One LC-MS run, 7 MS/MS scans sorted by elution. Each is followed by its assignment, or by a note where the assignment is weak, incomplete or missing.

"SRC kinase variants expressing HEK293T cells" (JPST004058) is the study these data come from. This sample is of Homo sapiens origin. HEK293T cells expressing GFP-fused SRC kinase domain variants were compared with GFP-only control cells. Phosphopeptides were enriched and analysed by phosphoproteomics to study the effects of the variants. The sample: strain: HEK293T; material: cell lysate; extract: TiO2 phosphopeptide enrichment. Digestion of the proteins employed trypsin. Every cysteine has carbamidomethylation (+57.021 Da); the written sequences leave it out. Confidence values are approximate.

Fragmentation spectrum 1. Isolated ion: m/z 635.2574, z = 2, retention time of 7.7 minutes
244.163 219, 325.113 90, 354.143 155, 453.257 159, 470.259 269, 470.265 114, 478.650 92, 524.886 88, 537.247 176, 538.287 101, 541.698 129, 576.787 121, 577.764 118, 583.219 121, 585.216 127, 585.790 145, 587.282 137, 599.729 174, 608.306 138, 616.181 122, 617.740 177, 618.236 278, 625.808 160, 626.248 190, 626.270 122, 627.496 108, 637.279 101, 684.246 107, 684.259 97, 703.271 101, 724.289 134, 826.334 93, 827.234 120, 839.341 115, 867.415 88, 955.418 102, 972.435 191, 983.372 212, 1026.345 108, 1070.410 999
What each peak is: 244.163: y2 +PK | 470.259: y4 +PE | 724.289: y6 +SS[+79.9663] | 983.372: y9 +GSD | 1070.410: y10 +S | 599.729: y11++ +Q | 1026.345: b10 | 354.143: y6-NH3++ | 972.435: y10-H3PO4 | 626.248: parent-H2O++
Candidate peptides:
- AQSGSDSS[+79.9663]PEPK [0.70]
- AQSGSDS[+79.9663]SPEPK [0.25]

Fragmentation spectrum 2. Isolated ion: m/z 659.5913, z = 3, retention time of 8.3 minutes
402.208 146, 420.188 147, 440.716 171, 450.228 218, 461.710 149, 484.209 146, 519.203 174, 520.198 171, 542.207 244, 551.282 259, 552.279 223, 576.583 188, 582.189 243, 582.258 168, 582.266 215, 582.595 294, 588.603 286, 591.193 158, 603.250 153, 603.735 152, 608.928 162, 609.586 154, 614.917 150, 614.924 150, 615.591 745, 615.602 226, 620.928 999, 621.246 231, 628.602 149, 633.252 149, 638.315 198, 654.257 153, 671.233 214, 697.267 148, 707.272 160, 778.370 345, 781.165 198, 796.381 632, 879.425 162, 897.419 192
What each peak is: 450.228: y4 | 551.282: y5 +T | 638.315: y6 +S | 796.381: y8 +GT | 897.419: y9 +T | 402.208: b4 | 591.193: b10++ | 778.370: y8-H2O | 879.425: y9-H2O | 542.207: b10-H3PO4++ | 582.189: b10-H2O++ | 621.246: b12-H3PO4++
Candidate peptides:
- SRTGS[+79.9663]ESS[+79.9663]QTGTSTTSSR [0.15]
- SRTGSES[+79.9663]S[+79.9663]QTGTSTTSSR [0.15]
- SRTGS[+79.9663]ES[+79.9663]SQTGTSTTSSR [0.15]
- S[+79.9663]RTGSESS[+79.9663]QTGTSTTSSR [0.10]
- anything else [0.45]

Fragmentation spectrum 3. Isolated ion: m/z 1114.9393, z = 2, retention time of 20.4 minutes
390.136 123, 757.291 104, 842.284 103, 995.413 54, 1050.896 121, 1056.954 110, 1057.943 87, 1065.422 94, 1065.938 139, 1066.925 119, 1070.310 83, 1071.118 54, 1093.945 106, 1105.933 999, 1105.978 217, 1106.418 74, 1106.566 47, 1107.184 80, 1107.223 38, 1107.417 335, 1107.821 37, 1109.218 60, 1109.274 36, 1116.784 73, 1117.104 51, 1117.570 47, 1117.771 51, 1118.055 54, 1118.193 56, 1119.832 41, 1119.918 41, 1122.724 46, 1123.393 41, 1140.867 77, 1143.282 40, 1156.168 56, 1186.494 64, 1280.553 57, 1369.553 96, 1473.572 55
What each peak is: 390.136: y2 +Y[+79.9663]K | 757.291: y5 +TEH | 995.413: y7 +TH | 1369.553: y11 | 842.284: b7-H2O | 1065.938: parent-H3PO4++ | 1105.933: parent-H2O++ | 1106.418: parent-NH3++
Candidate peptides:
- EEEEPMDTSSVTHTEHY[+79.9663]K [0.40]
- EEEEPMDTSSVTHT[+79.9663]EHYK [0.15]
- anything else [0.45]

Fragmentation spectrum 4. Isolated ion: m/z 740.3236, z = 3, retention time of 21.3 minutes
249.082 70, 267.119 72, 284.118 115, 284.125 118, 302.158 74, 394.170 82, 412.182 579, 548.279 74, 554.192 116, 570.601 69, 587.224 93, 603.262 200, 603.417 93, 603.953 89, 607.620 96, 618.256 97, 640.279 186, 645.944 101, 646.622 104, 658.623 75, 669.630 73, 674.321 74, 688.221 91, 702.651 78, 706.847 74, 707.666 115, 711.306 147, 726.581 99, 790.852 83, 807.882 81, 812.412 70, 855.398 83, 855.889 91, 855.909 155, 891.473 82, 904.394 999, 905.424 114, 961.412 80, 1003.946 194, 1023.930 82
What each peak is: 706.847: y14++ | 904.394: y17++ +PMS[+79.9663] | 1003.946: y19++ +AQ | 669.630: y19+++ | 284.125: b3 +DPA | 412.182: b4 +Q | 640.279: b6 +PM | 812.412: y8-NH3 | 855.398: y17-H3PO4++ | 394.170: b4-H2O | 707.666: parent-H3PO4+++
Candidate peptides:
- DPAQPMS[+79.9663]PGEATQSGARPADR [0.90]
Mods: phosphorylation on S7
Molecular formula: C86H140N29O36PS
Backbone bonds with an ion: 5 of 20
Residues the ladder does not order: D1-P2, P5-M6, P8-R21

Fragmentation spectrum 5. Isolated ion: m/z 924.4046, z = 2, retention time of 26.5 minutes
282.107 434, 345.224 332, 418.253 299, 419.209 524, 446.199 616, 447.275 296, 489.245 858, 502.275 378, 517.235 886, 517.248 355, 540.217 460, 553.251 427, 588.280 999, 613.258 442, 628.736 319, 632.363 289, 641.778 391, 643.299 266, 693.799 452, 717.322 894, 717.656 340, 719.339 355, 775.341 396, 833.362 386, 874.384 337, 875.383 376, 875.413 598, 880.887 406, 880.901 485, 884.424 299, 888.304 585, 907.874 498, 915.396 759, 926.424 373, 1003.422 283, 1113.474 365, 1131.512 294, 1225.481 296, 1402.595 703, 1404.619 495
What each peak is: 345.224: y3 +VAR | 874.384: y7 | 1003.422: y8 +E | 1402.595: y12 | 775.341: y13++ +F | 880.887: y15++ +PN | 446.199: b4 | 517.235: b5 +A | 588.280: b6 +A | 717.322: b7 +E | 1113.474: y9-H2O | 282.107: b3-NH3 | 489.245: a5 | 875.413: parent-H3PO4++ | 915.396: parent-H2O++ | 875.383: y7 M+1
Candidate peptides:
- SPNFAAEQEY[+79.9663]NATVAR [0.95]
Mods: phosphorylation on Y10
Molecular formula: C76H115N22O30P
Backbone bonds with an ion: 9 of 15
Residues the ladder does not order: P2-N3, Y10-T13, V14-R16

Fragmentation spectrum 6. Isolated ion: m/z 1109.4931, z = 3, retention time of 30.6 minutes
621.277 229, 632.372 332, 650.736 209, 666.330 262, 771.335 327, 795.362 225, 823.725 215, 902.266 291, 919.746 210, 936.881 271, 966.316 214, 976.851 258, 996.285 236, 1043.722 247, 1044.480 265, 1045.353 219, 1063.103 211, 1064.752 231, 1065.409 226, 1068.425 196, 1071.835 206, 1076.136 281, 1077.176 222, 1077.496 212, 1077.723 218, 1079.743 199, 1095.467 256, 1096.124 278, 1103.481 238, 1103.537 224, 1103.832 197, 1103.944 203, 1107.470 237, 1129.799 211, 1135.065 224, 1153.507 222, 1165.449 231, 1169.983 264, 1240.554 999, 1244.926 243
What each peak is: 650.736: y11-NH3++ | 1103.481: parent-H2O+++ | 1103.832: parent-NH3+++
Candidate peptides:
- AAFTTPDHAPLSPQSSVASSGSEQTEEQGS[+79.9663]SR [0.20]
- AAFTTPDHAPLSPQSSVASSGSEQTEEQGSS[+79.9663]R [0.20]
- AAFTTPDHAPLSPQSSVASSGSEQT[+79.9663]EEQGSSR [0.05]
- anything else [0.55]

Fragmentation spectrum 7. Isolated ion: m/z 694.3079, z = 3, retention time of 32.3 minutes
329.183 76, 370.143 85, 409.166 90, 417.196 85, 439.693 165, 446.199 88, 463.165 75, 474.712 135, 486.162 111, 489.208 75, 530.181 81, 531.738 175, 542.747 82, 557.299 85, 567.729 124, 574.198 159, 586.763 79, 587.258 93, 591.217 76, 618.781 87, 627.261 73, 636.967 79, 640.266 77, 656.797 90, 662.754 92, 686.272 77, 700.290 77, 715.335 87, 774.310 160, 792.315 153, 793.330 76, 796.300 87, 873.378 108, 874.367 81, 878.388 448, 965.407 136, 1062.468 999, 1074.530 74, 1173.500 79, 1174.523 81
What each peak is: 878.388: y6 | 439.693: y6++ | 965.407: y7 +S | 1062.468: y8 +P | 531.738: y8++ | 463.165: b4 | 792.315: b7 +EVT | 1173.500: y9-NH3 | 586.763: y9-H2O++ | 587.258: y9-NH3++ | 574.198: b5-H2O | 774.310: b7-H2O | 873.378: b8-H2O | 874.367: b8-NH3 | 329.183: internal TVQ | 417.196: internal SEVT
Candidate peptides:
- CTNSEVTVQPSPY[+79.9663]LSYR [0.65]
- CTNSEVTVQPSPYLSY[+79.9663]R [0.20]